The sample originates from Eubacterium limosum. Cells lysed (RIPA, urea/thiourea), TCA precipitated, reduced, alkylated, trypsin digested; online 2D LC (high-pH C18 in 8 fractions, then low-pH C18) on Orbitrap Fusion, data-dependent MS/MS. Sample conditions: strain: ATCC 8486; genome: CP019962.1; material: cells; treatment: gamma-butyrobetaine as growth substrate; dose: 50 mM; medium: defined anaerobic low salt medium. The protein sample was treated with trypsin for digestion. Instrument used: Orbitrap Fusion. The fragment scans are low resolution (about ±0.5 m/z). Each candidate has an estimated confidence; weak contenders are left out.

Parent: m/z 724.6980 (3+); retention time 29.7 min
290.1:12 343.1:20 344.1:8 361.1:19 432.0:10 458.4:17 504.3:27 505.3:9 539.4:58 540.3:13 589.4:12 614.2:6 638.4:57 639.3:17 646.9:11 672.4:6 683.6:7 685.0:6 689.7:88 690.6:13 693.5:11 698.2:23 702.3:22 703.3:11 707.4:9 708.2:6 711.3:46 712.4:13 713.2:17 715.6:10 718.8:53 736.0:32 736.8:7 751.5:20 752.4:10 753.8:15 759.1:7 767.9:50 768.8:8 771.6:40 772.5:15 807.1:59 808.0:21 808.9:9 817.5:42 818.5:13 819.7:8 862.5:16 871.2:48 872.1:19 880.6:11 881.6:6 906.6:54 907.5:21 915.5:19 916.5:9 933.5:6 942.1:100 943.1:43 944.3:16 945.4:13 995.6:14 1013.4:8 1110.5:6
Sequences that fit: {"C(cam)EAAQAAGRFDDEIVPVPVK": "high, 99%"}
Monoisotopic mass: 2171.0681 Da; Precursor error: +1.9 ppm; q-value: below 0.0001; Measured neutral mass: 2171.072 Da; Order not fixed by the main ion series: C1-E2, P16-V17, P18-V19
Assigned peaks:
y3 +PVK 343.1
y5 +PV 539.4
y6 +V 638.4
y7 +I 751.5
y8 +E 880.6
y9 +D 995.6
y10 +D 1110.5
y12++ +RF 707.4
y13++ +G 736.0
y14++ +A 771.6
y15++ +A 807.1
y16++ +Q 871.2
y17++ +A 906.6
y18++ +A 942.1
b2 +C(cam)E 290.1
b3 +A 361.1
b4 +A 432.0
b9++ 458.4
b11++ +FD 589.4
b12++ +D 646.9
b13++ +E 711.3
b14++ +I 767.9
b15++ +V 817.5
b19++ 1013.4
b6-NH3 614.2
b7 or b13-H2O++ 702.3
b9 or b17++ 915.5
parent-H2O+++ 718.8
y5 M+1 540.3
y6 M+1 639.3
y7 M+1 752.4
y8 M+1 881.6